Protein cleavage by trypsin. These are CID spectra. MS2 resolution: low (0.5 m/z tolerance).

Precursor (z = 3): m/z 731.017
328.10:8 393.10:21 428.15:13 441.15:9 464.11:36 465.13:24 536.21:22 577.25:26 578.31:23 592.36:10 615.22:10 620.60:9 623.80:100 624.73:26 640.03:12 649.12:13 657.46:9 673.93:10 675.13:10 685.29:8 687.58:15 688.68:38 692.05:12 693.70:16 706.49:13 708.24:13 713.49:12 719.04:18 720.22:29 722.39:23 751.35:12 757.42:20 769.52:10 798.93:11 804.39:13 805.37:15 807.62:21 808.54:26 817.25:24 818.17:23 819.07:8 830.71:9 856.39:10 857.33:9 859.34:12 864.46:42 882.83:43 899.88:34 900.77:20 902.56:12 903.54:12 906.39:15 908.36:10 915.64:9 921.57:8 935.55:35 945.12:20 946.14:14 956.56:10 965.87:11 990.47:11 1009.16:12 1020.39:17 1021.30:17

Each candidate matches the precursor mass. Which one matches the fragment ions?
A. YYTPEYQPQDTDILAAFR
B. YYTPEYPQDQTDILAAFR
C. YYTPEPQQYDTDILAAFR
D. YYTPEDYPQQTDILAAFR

Answer: A

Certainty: very high, 99%
Assignments: y3 393.10 | b3 428.15 | y4 464.11 | y5 577.25 | y11(2+) 623.80 | b11(2+) 693.70 | b12(2+) 751.35 | y13(2+) 769.52 | y7 805.37 | b6 817.25 | b14(2+) 864.46 | y15(2+) 882.83 | b15(2+) 899.88 | y8 906.39 | b16(2+) 935.55